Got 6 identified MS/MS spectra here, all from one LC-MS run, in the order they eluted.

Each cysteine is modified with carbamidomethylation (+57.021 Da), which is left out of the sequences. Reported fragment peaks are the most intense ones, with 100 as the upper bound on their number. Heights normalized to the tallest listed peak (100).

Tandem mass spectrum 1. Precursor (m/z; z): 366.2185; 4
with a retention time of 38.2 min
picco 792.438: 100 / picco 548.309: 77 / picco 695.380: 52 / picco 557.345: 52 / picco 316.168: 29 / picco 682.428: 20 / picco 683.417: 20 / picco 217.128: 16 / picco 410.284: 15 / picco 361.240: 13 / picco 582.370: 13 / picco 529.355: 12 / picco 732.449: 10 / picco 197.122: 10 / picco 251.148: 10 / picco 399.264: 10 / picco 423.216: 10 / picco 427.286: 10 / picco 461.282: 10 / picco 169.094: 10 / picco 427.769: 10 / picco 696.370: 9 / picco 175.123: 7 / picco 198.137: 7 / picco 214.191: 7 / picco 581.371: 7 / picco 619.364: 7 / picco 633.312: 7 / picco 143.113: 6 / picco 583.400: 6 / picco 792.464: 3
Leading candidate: KIPAFLPFSTGKR
P(correct): 99%
Molecular formula: C70H112N18O16; Monoisotopic mass: 1460.8504 Da; Error: -3.7 ppm; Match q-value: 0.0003; Order not shown by the fragments: K1-A4, T10-K12
Peak assignments: y1 = 175.123, y4 = 461.282, y5 = 548.309, y6 = 695.380, y7 = 792.438, b4 = 410.284, b5 = 557.345, b4-NH3^2 = 197.122, a2 = 214.191, a5 = 529.355, PA internal = 169.094, PAF internal = 316.168

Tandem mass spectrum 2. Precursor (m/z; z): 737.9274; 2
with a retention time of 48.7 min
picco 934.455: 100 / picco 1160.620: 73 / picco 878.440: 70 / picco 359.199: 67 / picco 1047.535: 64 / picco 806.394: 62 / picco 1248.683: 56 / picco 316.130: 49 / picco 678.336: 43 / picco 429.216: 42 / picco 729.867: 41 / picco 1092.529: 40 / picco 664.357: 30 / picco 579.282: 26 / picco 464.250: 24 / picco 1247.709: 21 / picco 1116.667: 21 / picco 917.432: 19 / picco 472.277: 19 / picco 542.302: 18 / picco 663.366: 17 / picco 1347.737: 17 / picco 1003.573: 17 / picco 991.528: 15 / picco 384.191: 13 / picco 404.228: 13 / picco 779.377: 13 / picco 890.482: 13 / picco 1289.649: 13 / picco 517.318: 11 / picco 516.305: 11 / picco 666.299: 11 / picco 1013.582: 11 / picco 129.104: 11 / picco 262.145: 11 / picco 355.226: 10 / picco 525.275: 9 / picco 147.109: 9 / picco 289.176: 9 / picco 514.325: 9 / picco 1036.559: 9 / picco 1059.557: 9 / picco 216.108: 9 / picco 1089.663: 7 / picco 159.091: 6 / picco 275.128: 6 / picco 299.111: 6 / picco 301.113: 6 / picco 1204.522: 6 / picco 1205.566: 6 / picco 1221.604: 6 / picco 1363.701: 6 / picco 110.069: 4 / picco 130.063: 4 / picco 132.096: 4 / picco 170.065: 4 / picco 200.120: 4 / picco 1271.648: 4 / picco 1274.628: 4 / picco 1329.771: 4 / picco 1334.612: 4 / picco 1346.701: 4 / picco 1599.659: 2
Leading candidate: KVSFTVEVLLPDK
P(correct): 99%
Molecular formula: C69H115N15O20; Monoisotopic mass: 1473.8443 Da; Error: -2.7 ppm; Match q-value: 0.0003; Order not shown by the fragments: K1-V2, T5-V8
Peak assignments: y1 = 147.109, y2 = 262.145, y3 = 359.199, y4 = 472.277, y9 = 1013.582, y10 = 1160.620, y11 = 1247.709, b8 = 890.482, b9 = 1003.573, b10 = 1116.667, y1-H2O = 129.104, y12-NH3 = 1329.771

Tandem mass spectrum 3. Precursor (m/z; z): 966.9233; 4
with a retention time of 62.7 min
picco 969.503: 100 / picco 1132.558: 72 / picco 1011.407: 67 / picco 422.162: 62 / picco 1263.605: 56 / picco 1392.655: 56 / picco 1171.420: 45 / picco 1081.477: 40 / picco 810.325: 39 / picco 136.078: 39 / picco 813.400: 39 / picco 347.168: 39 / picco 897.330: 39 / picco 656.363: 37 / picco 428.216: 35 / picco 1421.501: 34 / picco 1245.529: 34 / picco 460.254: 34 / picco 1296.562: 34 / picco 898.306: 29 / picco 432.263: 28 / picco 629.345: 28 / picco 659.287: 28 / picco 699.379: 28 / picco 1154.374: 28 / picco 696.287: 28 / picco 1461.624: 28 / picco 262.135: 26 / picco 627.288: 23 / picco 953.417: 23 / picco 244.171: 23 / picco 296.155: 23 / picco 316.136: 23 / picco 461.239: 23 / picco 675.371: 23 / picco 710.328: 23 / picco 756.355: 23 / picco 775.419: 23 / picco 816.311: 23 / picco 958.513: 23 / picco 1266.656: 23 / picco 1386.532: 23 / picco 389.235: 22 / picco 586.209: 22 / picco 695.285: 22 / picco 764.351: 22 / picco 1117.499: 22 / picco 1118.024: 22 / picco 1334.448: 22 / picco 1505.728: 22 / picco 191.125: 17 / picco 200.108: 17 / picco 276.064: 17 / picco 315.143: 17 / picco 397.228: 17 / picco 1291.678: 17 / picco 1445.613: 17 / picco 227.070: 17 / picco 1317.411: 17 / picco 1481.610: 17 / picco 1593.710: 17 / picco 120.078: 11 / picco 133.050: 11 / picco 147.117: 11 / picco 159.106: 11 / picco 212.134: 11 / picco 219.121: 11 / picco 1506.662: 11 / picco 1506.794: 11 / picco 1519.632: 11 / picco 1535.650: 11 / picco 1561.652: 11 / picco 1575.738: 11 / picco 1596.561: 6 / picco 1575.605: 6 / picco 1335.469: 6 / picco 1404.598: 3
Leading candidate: AFAGLTLTYDGM(+15.99)NPVDSHIDVPLSYCNSDCICDK
P(correct): 90%
Molecular formula: C164H250N42O58S4; Monoisotopic mass: 3863.6787 Da; Error: -3.8 ppm; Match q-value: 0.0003; Order not shown by the fragments: A1-F2, A3-G4, T6-T8, Y9-V21, P22-L23, C30-I31
Peak assignments: y1 = 147.117, y2 = 262.135, y3 = 422.162, y5 = 695.285, y6 = 810.325, y7 = 897.330, y8 = 1011.407, y9 = 1171.420, y9^2 = 586.209, y10 = 1334.448, y11 = 1421.501, y13^2 = 816.311, b2 = 219.121, b4 = 347.168, b5 = 460.254, b8 = 775.419, b21^2 = 1117.499, y9-NH3 = 1154.374, y10-NH3 = 1317.411, b7-H2O = 656.363, b28-NH3^2 = 1519.632, a2 = 191.125, a5 = 432.263, PLSY internal = 461.239, immonium F = 120.078, immonium Y = 136.078, y10 M+1 = 1335.469

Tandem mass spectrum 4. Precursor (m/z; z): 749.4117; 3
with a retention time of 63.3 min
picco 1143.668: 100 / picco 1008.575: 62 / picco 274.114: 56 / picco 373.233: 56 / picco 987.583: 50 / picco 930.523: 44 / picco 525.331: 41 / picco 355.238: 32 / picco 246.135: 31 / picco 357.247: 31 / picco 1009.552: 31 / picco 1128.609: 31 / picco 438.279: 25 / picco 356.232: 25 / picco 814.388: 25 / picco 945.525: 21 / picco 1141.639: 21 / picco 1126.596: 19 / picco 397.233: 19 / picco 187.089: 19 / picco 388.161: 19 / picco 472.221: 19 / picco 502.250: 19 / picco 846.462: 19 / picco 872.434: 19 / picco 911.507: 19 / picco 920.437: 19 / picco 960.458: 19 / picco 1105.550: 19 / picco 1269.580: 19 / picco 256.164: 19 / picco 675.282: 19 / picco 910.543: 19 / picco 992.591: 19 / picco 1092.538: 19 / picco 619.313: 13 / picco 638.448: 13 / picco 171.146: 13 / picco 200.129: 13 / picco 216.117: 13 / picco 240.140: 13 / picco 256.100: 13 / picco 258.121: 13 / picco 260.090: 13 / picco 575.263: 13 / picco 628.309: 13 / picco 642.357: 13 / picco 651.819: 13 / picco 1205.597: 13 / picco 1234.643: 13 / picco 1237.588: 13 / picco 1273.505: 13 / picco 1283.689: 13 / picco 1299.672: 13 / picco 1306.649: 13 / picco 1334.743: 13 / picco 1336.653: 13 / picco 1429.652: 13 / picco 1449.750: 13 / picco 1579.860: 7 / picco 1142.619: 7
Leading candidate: SWNIQALVHSTVGQSLPAPLK
P(correct): 90%
Molecular formula: C102H164N28O29; Monoisotopic mass: 2245.2219 Da; Error: -3.8 ppm; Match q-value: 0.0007; Order not shown by the fragments: S1-W2, I4-V8, H9-T11, G13-S15, P17-A18, P19-K21
Peak assignments: y3 = 357.247, y5 = 525.331, y6 = 638.448, y9 = 910.543, y13 = 1334.743, b2 = 274.114, b3 = 388.161, b11 = 1237.588, b11^2 = 619.313, b12 = 1336.653, b18^2 = 945.525, y10-NH3 = 992.591, b2-H2O = 256.100

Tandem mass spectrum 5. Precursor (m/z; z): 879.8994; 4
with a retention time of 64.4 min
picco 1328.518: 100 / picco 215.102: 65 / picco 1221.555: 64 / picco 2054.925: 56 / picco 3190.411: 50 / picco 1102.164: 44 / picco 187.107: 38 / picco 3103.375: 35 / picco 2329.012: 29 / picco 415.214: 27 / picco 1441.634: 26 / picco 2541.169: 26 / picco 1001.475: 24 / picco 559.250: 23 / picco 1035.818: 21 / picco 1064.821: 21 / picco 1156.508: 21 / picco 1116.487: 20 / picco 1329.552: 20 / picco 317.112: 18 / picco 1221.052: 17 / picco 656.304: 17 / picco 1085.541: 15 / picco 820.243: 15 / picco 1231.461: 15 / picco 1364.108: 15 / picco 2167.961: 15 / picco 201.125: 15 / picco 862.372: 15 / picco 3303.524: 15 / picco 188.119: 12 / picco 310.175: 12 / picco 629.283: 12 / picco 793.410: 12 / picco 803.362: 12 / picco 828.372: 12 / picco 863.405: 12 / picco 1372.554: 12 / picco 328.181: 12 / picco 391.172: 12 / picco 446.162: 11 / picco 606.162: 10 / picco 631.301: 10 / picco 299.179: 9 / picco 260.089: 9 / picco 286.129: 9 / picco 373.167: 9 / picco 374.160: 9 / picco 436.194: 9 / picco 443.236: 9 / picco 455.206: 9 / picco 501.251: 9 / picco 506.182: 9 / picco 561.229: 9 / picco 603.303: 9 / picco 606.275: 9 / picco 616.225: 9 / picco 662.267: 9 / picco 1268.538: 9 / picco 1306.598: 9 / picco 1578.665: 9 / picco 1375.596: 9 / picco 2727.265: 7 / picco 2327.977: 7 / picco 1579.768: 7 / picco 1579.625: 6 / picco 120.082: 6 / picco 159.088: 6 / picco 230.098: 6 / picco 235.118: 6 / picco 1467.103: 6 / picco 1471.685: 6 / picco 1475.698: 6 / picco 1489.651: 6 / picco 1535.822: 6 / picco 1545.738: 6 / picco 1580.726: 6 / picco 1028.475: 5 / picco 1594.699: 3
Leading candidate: DVLSGDGFDAVICLGNSFAHLPDCKGDQSEHR
P(correct): 90%
Molecular formula: C148H226N44O52S2; Monoisotopic mass: 3515.5834 Da; Error: -4.2 ppm; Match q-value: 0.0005; Order not shown by the fragments: D1-V2, G5-V11, G15-A19, C24-K25, G26-D27, Q28-R32
Peak assignments: y5 = 656.304, y7 = 828.372, y9 = 1116.487, y10 = 1231.461, y11 = 1328.518, y12 = 1441.634, y13 = 1578.665, y18 = 2054.925, y19 = 2167.961, y20 = 2327.977, y21^2 = 1221.052, b2 = 215.102, b3 = 328.181, b4 = 415.214, b3-H2O = 310.175, b30-NH3^2 = 1594.699, a2 = 187.107, SGD internal = 260.089, LSGD internal = 373.167, immonium F = 120.082

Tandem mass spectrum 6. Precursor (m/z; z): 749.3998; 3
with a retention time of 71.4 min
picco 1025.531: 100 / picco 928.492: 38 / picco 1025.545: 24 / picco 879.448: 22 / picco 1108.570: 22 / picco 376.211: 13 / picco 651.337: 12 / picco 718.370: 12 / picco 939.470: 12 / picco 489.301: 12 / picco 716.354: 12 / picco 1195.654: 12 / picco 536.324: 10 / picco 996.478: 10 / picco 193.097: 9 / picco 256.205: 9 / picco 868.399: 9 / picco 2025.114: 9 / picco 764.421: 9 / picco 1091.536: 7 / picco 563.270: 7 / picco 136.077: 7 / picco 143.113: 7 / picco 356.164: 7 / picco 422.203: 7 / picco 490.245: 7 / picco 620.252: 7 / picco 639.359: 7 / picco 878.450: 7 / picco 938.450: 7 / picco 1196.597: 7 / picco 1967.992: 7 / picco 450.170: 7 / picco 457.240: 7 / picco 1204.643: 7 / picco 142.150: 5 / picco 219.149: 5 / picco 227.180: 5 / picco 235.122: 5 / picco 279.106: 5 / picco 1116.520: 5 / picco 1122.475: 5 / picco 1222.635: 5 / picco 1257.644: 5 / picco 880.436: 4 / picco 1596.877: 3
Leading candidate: VYIIYGNDLGLPPIDLDLDK
P(correct): 90%
Molecular formula: C105H164N22O32; Monoisotopic mass: 2245.1882 Da; Error: -4.7 ppm; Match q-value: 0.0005; Order not shown by the fragments: V1-I3, Y5-D8, P13-I14, D15-L16, D17-K20
Peak assignments: y4 = 490.245, y6 = 718.370, y8 = 928.492, y9 = 1025.545, y11 = 1195.654, y16^2 = 879.448, b3 = 376.211, b4 = 489.301, b8 = 938.450, b10 = 1108.570, b10-NH3 = 1091.536, b11-NH3 = 1204.643, b18-NH3 = 1967.992, PPIDLD internal = 651.337, immonium Y = 136.077

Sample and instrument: The proteins were cleaved with trypsin.